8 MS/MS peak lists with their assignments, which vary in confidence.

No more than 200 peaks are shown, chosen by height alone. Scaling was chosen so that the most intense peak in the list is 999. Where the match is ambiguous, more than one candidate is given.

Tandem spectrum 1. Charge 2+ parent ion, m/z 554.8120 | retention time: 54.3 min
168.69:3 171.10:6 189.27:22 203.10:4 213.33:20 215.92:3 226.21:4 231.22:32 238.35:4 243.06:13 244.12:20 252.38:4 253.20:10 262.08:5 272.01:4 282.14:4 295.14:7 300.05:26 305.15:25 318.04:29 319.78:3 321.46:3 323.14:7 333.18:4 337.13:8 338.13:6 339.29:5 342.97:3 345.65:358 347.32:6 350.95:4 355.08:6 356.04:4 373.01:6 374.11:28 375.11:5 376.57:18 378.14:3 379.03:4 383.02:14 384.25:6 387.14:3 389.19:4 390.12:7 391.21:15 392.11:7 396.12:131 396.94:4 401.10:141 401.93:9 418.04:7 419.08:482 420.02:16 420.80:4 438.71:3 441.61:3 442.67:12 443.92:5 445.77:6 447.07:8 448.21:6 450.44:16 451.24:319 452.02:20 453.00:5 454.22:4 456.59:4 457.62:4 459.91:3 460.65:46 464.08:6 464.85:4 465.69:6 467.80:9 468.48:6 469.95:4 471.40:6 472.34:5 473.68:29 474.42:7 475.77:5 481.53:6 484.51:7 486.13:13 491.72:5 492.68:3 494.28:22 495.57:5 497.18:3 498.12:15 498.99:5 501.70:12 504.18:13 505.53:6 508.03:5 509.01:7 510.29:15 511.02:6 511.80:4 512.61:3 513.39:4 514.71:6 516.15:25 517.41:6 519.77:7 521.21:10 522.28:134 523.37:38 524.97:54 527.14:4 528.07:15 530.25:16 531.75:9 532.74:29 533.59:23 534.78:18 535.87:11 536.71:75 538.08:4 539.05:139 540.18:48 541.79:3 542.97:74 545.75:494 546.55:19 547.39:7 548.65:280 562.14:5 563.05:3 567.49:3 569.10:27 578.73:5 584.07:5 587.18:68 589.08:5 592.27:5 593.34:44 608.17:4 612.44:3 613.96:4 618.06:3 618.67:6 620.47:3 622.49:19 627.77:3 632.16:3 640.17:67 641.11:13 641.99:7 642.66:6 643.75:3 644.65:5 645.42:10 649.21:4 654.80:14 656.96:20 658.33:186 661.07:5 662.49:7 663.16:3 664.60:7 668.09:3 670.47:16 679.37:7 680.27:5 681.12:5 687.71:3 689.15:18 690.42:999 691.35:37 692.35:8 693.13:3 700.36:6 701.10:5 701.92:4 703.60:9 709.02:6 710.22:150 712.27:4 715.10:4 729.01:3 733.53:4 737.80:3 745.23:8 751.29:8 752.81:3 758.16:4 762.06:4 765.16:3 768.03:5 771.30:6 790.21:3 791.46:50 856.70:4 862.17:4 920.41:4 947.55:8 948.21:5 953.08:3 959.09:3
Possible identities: {"TSETPAAK[+304.2071]": "99%"}
Source protein: General transcription factor IIF subunit 1 (Gtf2f1, Q3THK3); Residues: 414-421; Neutral mass: 1107.609 Da; Order not shown by the fragments: T1-S2
Assignments: {"300.05": "b3-18", "318.04": "b3", "345.65": "y4^2", "396.12": "y5^2", "401.10": "b4-18", "401.93": "b4-18 13C", "419.08": "b4", "420.02": "b4 13C", "451.24": "y1", "460.65": "y6^2", "516.15": "b5", "522.28": "y2", "523.37": "y2 13C", "545.75": "precursor-18^2", "569.10": "b6-18", "587.18": "b6", "593.34": "y3", "640.17": "b7-18", "641.11": "b7-18 13C", "658.33": "b7", "690.42": "y4", "691.35": "y4 13C", "791.46": "y5"}

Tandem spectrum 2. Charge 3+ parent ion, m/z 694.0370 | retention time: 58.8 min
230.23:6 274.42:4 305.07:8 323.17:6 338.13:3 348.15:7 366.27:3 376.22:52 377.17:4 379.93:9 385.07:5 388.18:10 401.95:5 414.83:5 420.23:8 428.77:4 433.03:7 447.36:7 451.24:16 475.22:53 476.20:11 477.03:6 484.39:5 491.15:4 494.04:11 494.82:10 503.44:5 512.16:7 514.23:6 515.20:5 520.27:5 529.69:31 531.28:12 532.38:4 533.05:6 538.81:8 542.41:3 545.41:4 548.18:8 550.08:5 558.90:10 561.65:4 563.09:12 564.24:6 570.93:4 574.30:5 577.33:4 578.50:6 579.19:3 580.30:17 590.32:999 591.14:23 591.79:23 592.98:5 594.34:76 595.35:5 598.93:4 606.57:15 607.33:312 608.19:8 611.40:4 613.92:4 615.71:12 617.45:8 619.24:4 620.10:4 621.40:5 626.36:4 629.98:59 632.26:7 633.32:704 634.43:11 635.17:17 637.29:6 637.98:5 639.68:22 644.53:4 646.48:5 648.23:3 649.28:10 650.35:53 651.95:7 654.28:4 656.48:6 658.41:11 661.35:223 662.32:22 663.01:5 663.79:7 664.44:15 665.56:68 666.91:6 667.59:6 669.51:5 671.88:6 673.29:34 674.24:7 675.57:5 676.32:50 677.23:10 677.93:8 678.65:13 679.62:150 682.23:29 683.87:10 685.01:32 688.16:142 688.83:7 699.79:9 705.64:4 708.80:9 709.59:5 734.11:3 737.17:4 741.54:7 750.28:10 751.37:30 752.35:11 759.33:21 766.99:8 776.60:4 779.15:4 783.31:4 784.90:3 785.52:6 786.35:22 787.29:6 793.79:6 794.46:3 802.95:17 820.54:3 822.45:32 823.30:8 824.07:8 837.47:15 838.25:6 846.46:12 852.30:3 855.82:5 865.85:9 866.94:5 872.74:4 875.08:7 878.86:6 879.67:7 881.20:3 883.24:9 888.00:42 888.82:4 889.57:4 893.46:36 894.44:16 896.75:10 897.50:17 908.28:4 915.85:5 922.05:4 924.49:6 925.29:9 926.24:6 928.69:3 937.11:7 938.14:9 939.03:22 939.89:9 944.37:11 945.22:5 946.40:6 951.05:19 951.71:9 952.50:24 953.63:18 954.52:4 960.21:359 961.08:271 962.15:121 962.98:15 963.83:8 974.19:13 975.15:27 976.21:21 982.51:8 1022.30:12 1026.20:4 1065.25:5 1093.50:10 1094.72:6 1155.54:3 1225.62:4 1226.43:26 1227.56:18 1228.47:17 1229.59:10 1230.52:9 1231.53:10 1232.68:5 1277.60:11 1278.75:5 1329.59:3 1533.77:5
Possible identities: {"[+304.2071]-SRPGTPSAEAASTSSTLR": "90%"}
Source protein: General transcription factor IIF subunit 1 (Gtf2f1, Q3THK3); Residues: 385-402; Neutral mass: 2079.089 Da; Order not shown by the fragments: S1-T5, S7-E9, S12-T13, S14-R18
Assignments: {"376.22": "y7^2", "590.32": "y12^2", "594.34": "b9^2", "629.98": "b10^2", "639.68": "y13^2", "665.56": "b11^2", "688.16": "precursor-18^3", "751.37": "y7", "752.35": "y7 13C", "759.33": "b13^2", "786.35": "b5-17", "787.29": "b5-17 13C", "822.45": "y8", "823.30": "y8 13C", "888.00": "b16-18^2", "893.46": "y9", "894.44": "y9 13C"}

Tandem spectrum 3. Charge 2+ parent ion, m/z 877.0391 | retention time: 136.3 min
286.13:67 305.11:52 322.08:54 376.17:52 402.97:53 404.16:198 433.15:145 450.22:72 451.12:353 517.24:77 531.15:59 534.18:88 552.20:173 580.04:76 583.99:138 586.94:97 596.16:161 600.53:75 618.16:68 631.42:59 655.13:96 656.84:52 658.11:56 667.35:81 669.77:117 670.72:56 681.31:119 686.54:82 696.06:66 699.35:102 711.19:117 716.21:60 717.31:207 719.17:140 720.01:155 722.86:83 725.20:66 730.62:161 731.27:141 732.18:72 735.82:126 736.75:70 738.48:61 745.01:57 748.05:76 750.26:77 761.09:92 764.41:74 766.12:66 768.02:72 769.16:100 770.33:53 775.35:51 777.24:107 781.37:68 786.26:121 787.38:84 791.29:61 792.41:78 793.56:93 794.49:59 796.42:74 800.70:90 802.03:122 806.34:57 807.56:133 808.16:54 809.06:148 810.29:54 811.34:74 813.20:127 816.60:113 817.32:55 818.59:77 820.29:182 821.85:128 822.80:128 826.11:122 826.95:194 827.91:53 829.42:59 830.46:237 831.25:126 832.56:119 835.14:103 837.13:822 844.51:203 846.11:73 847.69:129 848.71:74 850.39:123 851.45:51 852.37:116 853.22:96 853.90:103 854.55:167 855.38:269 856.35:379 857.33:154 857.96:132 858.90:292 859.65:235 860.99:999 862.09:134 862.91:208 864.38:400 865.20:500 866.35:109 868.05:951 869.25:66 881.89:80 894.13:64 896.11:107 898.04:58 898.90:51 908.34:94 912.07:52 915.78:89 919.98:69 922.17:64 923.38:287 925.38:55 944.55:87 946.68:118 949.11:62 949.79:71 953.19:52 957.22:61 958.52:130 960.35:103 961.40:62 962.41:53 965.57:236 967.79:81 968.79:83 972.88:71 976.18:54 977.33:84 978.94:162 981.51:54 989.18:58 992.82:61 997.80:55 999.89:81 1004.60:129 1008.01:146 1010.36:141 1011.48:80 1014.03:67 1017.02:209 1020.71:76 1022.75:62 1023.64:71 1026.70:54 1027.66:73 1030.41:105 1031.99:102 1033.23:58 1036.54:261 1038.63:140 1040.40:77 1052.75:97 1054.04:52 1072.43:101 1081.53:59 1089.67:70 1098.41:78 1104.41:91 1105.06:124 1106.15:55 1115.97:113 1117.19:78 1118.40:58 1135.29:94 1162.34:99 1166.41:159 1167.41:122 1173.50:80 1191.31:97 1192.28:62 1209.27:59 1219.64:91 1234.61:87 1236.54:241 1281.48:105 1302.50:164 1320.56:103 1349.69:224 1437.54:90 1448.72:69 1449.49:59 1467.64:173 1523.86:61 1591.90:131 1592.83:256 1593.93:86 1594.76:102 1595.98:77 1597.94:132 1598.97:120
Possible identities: {"[+304.2071]-VLTVINQTQ[+0.9840]K[+304.2071]": "98%"}
Source protein: Large ribosomal subunit protein uL29 (Rpl35, Q6ZWV7); Residues: 57-66; Neutral mass: 1752.064 Da; Order not shown by the fragments: T3-V4, T8-Q9
Assignments: {"376.17": "a1", "404.16": "b1", "433.15": "y1-18", "451.12": "y1", "517.24": "b2", "681.31": "y3", "699.35": "b4-18", "717.31": "b4", "792.41": "y4-17", "830.46": "b5", "868.05": "precursor-18^2", "923.38": "y5", "944.55": "b6", "1036.54": "y6", "1236.54": "y8", "1349.69": "y9"}

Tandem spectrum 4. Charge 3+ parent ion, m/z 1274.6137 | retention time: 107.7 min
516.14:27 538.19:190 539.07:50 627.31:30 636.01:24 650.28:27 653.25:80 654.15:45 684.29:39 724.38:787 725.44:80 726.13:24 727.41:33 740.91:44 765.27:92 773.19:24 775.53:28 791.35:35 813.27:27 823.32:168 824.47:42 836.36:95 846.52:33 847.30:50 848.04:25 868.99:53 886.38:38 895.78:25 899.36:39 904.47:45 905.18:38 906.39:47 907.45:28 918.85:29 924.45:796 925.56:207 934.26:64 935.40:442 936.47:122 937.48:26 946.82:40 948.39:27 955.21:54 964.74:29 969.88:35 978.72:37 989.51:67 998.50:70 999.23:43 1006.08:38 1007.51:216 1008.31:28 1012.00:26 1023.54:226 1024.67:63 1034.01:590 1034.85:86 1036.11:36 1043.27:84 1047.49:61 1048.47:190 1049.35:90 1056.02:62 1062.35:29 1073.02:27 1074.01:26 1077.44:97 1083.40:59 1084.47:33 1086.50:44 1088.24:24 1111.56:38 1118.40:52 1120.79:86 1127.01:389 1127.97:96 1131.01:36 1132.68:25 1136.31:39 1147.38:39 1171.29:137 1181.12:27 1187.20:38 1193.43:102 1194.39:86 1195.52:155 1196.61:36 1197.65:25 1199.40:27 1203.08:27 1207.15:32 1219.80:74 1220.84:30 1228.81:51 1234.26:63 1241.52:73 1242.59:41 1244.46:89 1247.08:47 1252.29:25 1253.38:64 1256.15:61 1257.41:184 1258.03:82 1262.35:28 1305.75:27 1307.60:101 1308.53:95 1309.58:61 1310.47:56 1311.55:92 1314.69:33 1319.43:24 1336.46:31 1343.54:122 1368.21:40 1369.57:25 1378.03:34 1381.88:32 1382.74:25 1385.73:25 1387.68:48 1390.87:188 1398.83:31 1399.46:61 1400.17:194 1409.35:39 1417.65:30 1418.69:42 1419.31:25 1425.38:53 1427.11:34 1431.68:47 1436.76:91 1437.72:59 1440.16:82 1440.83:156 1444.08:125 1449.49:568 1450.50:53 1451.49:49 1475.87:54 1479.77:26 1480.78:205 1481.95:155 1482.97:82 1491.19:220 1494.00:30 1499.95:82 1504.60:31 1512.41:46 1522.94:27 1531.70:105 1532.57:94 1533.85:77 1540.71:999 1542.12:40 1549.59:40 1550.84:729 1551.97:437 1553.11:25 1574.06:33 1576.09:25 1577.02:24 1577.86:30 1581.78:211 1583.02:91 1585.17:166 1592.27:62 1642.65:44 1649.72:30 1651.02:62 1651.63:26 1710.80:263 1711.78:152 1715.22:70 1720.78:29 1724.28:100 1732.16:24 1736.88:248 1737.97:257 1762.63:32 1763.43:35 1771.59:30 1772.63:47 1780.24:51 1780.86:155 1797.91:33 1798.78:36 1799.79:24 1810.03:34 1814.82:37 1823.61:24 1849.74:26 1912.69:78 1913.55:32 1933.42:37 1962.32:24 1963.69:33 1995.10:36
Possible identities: {"[+304.2071]-TDEDAVLM[+15.9949]DGLTESDTASVNENGLVTVADYISR at M+1": "70%", "[+304.2071]-TDEDAVLM[+15.9949]DGLTESDTASVNEN[+0.9840]GLVTVADYISR": "25%", "[+304.2071]-TDEDAVLM[+15.9949]DGLTESDTASVN[+0.9840]ENGLVTVADYISR": "5%"}
Deamidation and a 13C precursor both add about 1 Da.
Source protein: Isoform C of RNA-binding protein FXR1 (Fxr1, Q61584-4); Residues: 540-572; Neutral mass: 3820.819 Da (M+1 peak)
Assignments for the first candidate: {"538.19": "y4", "539.07": "y4 13C", "650.28": "b3", "653.25": "y5", "654.15": "y5 13C", "724.38": "y6", "725.44": "y6 13C", "765.27": "b4", "823.32": "y7", "824.47": "y7 13C", "836.36": "b5", "904.47": "y17^2", "924.45": "y8", "925.56": "y8 13C", "935.40": "b6", "936.47": "b6 13C", "1007.51": "b16^2", "1023.54": "y9", "1024.67": "y9 13C", "1034.01": "b17-18^2", "1043.27": "b17^2", "1048.47": "b7", "1049.35": "b7 13C", "1056.02": "y20^2", "1077.44": "b18-18^2", "1120.79": "y21^2", "1127.01": "b19-18^2", "1171.29": "y22^2", "1195.52": "b8", "1196.61": "b8 13C", "1256.15": "y24^2", "1258.03": "b21^2", "1307.60": "y12", "1308.53": "y12 13C", "1343.54": "b23^2", "1390.87": "b24-18^2", "1418.69": "y13-18", "1436.76": "y13", "1437.72": "y13 13C", "1440.16": "b25-18^2", "1444.08": "y27^2", "1449.49": "b25^2", "1480.78": "b11", "1481.95": "b11 13C", "1499.95": "b26^2", "1540.71": "b27-18^2", "1550.84": "y14", "1551.97": "y14 13C", "1581.78": "b12", "1585.17": "b28^2", "1710.80": "b13", "1711.78": "b13 13C", "1724.28": "b30^2", "1736.88": "y16", "1737.97": "y16 13C", "1797.91": "b14", "1798.78": "b14 13C"}

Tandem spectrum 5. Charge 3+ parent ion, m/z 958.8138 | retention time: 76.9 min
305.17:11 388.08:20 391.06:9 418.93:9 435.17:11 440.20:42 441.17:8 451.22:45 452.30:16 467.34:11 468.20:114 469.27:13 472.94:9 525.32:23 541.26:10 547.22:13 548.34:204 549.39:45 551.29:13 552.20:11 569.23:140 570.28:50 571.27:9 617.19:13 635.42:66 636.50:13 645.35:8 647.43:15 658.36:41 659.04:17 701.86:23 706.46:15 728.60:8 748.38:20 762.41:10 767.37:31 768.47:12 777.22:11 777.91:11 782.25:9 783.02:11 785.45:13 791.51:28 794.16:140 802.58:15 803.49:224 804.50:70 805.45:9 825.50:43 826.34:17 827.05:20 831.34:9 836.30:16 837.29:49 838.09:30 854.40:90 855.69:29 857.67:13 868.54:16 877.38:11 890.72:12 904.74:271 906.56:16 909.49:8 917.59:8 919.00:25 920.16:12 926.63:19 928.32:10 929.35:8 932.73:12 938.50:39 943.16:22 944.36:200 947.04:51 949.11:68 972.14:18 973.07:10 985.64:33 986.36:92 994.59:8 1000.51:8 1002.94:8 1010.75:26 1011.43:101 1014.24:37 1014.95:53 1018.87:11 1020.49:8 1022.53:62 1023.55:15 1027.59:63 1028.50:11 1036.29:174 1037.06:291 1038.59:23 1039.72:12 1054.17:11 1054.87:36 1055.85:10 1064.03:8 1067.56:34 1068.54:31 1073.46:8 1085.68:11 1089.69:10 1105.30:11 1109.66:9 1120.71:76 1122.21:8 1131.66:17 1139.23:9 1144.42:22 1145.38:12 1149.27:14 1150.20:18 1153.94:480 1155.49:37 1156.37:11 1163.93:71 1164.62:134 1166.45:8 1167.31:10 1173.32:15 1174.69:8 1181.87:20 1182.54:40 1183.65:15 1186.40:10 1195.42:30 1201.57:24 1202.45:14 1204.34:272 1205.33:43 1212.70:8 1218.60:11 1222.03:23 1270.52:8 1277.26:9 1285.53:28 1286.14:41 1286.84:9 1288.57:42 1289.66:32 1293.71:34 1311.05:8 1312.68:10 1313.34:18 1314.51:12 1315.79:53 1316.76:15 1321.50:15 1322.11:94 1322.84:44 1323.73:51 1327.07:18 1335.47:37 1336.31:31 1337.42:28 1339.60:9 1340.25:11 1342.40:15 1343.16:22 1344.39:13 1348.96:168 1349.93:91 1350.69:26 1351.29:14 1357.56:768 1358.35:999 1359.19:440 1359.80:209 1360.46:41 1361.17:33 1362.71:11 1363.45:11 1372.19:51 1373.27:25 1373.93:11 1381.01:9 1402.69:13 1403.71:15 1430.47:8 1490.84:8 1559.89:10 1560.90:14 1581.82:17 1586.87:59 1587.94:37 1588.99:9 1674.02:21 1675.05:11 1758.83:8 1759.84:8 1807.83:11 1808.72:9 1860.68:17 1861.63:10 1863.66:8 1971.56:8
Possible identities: {"[+304.2071]-YTPTSPSYSPSSPEYTPASPK[+304.2071], carrying a sodium ion in place of a proton (+21.982 Da) at an undetermined site": "90%"}
Source protein: DNA-directed RNA polymerase II subunit RPB1 (Polr2a, P08775); Residues: 1839-1859; Neutral mass: 2873.420 Da
Assignments: {"440.20": "a1", "451.22": "y1", "452.30": "y1 13C", "468.20": "b1", "469.27": "b1 13C", "548.34": "y2", "549.39": "y2 13C", "569.23": "b2", "570.28": "b2 13C", "635.42": "y3", "636.50": "y3 13C", "658.36": "y9^2", "701.86": "y10^2", "767.37": "b4", "768.47": "b4 13C", "794.16": "y12^2", "803.49": "y5", "804.50": "y5 13C", "854.40": "b5", "904.74": "b14^2", "919.00": "y14^2", "986.36": "b15^2", "1011.43": "y16^2", "1027.59": "b16-18^2", "1036.29": "b16^2", "1038.59": "b7", "1039.72": "b7 13C", "1067.56": "y7", "1120.71": "b18^2", "1153.94": "y19^2", "1163.93": "b19^2", "1204.34": "y20^2", "1288.57": "b9", "1289.66": "b9 13C", "1315.79": "y9", "1316.76": "y9 13C", "1586.87": "y12", "1587.94": "y12 13C"}

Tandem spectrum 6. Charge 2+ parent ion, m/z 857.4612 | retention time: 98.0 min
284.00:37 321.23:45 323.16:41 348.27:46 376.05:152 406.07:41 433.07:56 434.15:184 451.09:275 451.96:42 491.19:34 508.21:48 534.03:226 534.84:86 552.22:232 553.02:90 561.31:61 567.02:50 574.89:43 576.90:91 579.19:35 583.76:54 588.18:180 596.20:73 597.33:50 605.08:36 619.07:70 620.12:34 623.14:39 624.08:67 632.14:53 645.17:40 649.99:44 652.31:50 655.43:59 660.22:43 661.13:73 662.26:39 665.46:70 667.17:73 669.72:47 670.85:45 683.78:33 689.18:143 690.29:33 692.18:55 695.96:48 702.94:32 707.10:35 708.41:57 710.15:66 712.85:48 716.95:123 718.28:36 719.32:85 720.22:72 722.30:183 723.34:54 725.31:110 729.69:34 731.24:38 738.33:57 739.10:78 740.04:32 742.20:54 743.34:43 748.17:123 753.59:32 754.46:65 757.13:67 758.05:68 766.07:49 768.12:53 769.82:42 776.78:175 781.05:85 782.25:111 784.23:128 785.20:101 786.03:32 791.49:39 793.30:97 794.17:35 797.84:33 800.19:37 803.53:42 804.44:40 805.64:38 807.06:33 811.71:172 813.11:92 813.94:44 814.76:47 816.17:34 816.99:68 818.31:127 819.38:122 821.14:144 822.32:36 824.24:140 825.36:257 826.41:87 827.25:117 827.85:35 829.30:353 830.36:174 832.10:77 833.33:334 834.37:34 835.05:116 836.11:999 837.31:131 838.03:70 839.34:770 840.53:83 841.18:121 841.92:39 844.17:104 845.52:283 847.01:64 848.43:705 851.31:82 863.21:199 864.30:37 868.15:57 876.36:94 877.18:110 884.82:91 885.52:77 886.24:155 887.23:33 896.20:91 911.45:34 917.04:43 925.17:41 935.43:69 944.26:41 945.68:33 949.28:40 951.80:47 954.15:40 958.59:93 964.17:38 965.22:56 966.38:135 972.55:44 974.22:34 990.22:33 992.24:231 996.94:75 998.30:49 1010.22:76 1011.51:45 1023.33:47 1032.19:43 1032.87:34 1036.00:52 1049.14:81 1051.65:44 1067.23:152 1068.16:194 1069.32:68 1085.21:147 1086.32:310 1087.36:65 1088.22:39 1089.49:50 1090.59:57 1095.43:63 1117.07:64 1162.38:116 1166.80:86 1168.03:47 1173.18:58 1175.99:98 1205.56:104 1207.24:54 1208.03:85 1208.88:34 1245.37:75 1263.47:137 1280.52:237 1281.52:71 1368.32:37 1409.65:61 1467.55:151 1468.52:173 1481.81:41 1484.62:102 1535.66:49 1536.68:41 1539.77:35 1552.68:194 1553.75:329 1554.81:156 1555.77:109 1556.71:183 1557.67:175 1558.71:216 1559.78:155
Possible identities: {"[+304.2071]-EGQEDQ[+0.9840]GLTK[+304.2071]": "99%"}
Neutral mass: 1712.908 Da; Order not shown by the fragments: G7-L8
Assignments: {"406.07": "a1", "434.15": "b1 or y1-17", "451.09": "y1", "451.96": "y1 13C", "491.19": "b2", "552.22": "y2", "553.02": "y2 13C", "722.30": "y4", "723.34": "y4 13C", "731.24": "b4-17", "748.17": "b4", "833.33": "y5-18", "848.43": "precursor-18^2", "851.31": "y5", "863.21": "b5", "864.30": "b5 13C", "966.38": "y6", "992.24": "b6", "1095.43": "y7", "1162.38": "b8", "1263.47": "b9", "1280.52": "y9", "1281.52": "y9 13C"}

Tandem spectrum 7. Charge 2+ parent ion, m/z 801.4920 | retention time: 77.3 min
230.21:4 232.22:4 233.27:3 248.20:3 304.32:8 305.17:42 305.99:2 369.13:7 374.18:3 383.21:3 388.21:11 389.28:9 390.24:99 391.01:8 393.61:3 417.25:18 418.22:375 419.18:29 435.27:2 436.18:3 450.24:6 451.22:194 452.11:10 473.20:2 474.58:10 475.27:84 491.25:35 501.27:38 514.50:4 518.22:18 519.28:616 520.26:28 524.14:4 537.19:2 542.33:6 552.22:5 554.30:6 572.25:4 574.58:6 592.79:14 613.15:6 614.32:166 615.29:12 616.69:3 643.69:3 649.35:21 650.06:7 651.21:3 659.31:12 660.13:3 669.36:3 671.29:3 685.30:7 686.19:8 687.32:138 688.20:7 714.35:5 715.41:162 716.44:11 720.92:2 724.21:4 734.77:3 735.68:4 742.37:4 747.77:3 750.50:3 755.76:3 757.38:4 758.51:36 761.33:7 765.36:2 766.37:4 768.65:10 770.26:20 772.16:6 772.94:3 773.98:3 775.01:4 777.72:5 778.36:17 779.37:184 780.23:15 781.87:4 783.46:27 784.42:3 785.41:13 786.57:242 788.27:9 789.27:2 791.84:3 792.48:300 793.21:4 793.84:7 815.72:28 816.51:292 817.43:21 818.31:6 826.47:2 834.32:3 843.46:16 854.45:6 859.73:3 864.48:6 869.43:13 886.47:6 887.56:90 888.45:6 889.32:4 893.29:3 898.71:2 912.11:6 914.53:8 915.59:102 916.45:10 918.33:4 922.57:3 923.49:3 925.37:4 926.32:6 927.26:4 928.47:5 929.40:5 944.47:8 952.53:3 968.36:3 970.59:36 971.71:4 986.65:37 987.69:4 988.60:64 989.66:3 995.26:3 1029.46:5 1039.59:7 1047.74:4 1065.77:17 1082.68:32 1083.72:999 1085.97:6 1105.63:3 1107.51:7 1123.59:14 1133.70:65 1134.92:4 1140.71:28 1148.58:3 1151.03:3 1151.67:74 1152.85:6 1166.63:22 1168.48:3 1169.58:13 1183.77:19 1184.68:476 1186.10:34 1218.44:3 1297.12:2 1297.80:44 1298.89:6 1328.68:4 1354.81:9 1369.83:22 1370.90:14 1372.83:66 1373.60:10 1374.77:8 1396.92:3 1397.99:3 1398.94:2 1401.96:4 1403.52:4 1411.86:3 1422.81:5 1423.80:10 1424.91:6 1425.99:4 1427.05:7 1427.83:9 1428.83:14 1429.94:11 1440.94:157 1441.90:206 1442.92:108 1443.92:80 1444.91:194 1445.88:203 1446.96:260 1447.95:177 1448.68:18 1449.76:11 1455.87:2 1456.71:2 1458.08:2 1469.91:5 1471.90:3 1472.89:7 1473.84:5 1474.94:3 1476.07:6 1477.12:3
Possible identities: {"[+304.2071]-LTPAVTTYK[+304.2071]": "99%"}
Source protein: Immunoglobulin G-binding protein G (spg, P06654); Residues: 292-300; Neutral mass: 1600.969 Da; Order not shown by the fragments: none
Assignments: {"390.24": "a1", "418.22": "b1", "419.18": "b1 13C", "451.22": "y1", "452.11": "y1 13C", "491.25": "a2", "501.27": "b2-18", "519.28": "b2", "520.26": "b2 13C", "614.32": "y2", "615.29": "y2 13C", "687.32": "b4", "688.20": "b4 13C", "715.41": "y3", "716.44": "y3 13C", "758.51": "a5", "786.57": "b5", "792.48": "precursor-18^2", "816.51": "y4", "817.43": "y4 13C", "887.56": "b6", "888.45": "b6 13C", "915.59": "y5", "916.45": "y5 13C", "970.59": "b7-18", "971.71": "b7-18 13C", "986.65": "y6", "987.69": "y6 13C", "988.60": "b7", "989.66": "b7 13C", "1083.72": "y7", "1133.70": "b8-18", "1151.67": "b8", "1152.85": "b8 13C", "1166.63": "y8-18", "1184.68": "y8"}

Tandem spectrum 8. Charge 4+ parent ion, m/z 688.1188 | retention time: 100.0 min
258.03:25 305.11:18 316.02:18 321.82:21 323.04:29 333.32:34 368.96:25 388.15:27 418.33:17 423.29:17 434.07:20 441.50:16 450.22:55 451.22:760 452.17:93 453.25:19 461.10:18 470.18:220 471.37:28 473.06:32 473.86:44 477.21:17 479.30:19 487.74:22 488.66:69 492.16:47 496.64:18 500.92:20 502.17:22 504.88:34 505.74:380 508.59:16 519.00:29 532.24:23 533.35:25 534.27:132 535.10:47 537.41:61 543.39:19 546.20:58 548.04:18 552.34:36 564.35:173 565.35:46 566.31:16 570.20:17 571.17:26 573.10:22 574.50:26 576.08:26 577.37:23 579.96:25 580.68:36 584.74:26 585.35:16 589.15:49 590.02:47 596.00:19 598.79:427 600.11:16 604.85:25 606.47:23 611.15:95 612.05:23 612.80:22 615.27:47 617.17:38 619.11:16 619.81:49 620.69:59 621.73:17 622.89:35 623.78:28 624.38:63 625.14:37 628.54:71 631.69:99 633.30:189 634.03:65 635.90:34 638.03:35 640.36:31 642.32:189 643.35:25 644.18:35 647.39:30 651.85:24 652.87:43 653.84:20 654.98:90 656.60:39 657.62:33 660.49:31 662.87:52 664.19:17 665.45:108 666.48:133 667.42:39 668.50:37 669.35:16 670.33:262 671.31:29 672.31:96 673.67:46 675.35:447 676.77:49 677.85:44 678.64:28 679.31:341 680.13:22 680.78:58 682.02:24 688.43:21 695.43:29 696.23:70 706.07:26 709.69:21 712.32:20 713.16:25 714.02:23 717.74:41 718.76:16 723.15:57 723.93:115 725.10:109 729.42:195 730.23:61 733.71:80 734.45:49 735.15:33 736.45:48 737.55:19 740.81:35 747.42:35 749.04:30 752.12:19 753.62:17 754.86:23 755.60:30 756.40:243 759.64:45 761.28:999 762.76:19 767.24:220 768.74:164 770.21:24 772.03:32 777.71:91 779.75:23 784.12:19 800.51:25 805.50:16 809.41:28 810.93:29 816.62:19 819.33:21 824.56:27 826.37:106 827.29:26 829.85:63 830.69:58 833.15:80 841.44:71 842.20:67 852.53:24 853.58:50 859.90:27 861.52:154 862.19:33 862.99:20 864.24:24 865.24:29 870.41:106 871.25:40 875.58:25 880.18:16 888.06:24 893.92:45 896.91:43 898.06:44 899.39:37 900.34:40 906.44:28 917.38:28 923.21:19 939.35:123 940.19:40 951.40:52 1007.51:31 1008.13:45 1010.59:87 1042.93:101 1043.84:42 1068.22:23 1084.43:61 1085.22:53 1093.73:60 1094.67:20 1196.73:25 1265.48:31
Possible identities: {"[+304.2071]-YGEDGLAGESVEFQNLATLK[+304.2071]": "99%"}
Source protein: DNA-directed RNA polymerase II subunit RPB1 (Polr2a, P08775); Residues: 891-910; Neutral mass: 2748.446 Da; Order not shown by the fragments: Y1-G5, V11-E12, F13-L16
Assignments: {"451.22": "y1", "452.17": "y1 13C", "470.18": "b6^2", "505.74": "b7^2", "534.27": "b8^2", "564.35": "y2", "565.35": "y2 13C", "598.79": "b9^2", "633.30": "b10-18^2", "642.32": "b10^2", "665.45": "y3", "736.45": "y4", "737.55": "y4 13C", "756.40": "b12^2", "777.71": "y11^2", "826.37": "b5", "827.29": "b5 13C", "833.15": "y12-18^2", "861.52": "y13-18^2", "870.41": "y13^2", "939.35": "b6", "940.19": "b6 13C", "1010.59": "b7", "1042.93": "b17^2"}

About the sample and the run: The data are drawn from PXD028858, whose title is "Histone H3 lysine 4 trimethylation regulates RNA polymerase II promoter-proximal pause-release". Species of origin: Mus musculus. Experimental condition: strain: E14 embryonic stem cells, DPY30-mAID; material: cells; extract: immunoprecipitate; mixed conditions: vehicle (DMSO) 0 h and auxin 8 h; anti-RNA polymerase II and IgG control pull-downs. The enzyme used for digestion was trypsin. Spectra were recorded on Orbitrap Fusion Lumos using CID fragmentation. Expect fragment mass errors of up to 0.5 m/z.